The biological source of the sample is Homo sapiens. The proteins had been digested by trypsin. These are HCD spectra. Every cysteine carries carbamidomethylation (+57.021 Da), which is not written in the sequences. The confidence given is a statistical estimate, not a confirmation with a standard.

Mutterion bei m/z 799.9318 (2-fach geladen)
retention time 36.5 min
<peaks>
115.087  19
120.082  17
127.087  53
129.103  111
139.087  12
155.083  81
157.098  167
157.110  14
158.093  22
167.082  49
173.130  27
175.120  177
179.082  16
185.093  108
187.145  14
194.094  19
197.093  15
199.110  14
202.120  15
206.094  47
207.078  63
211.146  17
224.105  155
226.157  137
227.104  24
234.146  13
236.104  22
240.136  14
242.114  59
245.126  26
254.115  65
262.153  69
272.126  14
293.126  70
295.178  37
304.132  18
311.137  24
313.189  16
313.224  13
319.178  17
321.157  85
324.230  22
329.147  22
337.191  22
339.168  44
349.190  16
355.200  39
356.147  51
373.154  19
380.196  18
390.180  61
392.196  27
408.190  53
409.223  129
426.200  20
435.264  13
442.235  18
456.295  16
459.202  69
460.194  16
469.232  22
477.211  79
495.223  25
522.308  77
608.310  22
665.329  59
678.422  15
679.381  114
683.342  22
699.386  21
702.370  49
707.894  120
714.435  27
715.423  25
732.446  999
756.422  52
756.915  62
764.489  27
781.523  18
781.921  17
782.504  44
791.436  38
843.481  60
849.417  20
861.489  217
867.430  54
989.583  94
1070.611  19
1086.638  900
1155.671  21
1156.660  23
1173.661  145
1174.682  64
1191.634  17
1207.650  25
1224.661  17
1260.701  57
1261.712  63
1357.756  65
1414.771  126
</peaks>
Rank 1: SPGPSSPKEPLLFSR [0.99]
Modifications: none | Elemental formula: C72H115N19O22 | Calculated mass: 1597.8464 Da | Precursor mass error: +1.7 ppm | Source protein: LIM domain kinase 2 (LIMK2, P53671) | Protein's organism: Homo sapiens | Order not shown by the fragments: P10-L11
Ions assigned:
175.120: y_1+
262.153: y_2+
409.223: y_3+
522.308: y_4+
732.446: y_6+
861.489: y_7+
989.583: y_8+
1086.638: y_9+
1173.661: y_10+
1260.701: y_11+
1357.756: y_12+
679.381: y_12++
1414.771: y_13+
707.894: y_13++
756.422: y_14++
185.093: b_2+
242.114: b_3+
339.168: b_4+
426.200: b_5+
867.430: b_9+
157.110: y_1-H2O+
158.093: y_1-NH3+
245.126: y_2-NH3+
392.196: y_3-NH3+
714.435: y_6-H2O+
715.423: y_6-NH3+
843.481: y_7-H2O+
1155.671: y_10-H2O+
699.386: y_13-NH3++
167.082: b_2-H2O+
224.105: b_3-H2O+
321.157: b_4-H2O+
408.190: b_5-H2O+
495.223: b_6-H2O+
849.417: b_9-H2O+
157.098: a_2+
127.087: int PG-CO
155.083: int PG
199.110: int EP-CO
211.146: int PL
226.157: int PK
227.104: int EP
254.115: int PSS-H2O
272.126: int PSS
295.178: int SPK-H2O
313.189: int SPK
324.230: int PLL
329.147: int GPSS
337.191: int PKE-H2O
355.200: int PKE
442.235: int SPKE
678.422: int PKEPLL
120.082: imm F
1261.712: y_11+ M+1